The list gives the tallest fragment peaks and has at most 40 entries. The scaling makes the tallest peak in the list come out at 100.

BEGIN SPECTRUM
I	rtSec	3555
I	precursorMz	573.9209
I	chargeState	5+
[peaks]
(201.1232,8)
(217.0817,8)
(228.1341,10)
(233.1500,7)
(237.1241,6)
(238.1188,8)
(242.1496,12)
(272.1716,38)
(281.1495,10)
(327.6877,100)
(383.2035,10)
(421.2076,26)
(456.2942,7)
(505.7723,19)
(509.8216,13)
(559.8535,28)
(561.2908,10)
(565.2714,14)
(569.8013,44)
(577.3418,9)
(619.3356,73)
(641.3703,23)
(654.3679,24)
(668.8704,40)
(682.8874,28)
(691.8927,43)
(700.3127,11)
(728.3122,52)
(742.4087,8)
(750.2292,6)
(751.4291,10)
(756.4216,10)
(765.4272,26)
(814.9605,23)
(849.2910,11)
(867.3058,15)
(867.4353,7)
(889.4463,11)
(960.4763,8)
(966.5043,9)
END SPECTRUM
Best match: LQKKEIHLYQTFVVQLQDPREPR
Estimated probability: 0.90
Mods: none | Molecular formula: C130H209N37O36 | Theoretical neutral mass: 2864.5661 Da | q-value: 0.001 | Protein match: Cytokine receptor common subunit gamma (IL2RG, P31785) | Measured neutral mass: 2864.568 Da | Order not shown by the fragments: L1-Q2, K3-Y9, L16-D18, P19-E21, P22-R23
Labelled peaks: 228.1341 = internal VQ; 242.1496 = b2; 272.1716 = y2; 327.6877 = y5^2; 383.2035 = y3-H2O; 505.7723 = y8^2; 561.2908 = y9-NH3^2; 569.8013 = y9^2; 577.3418 = b9^2; 619.3356 = y10^2; 641.3703 = b10^2; 654.3679 = y5; 668.8704 = y11^2; 682.8874 = b11-H2O^2; 691.8927 = b11^2; 742.4087 = y12^2; 756.4216 = b12-H2O^2; 765.4272 = b12^2; 814.9605 = b13^2

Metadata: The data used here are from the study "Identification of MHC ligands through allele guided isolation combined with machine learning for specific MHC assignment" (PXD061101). The sample was prepared from Homo sapiens. Conditions of this sample: strain: LP-1; material: cell line MHC class I immunopeptides; extract: 35% acetonitrile C18 elution. The analysis was done without digesting the sample with a protease. Precursors were fragmented using HCD; instrument: Q Exactive.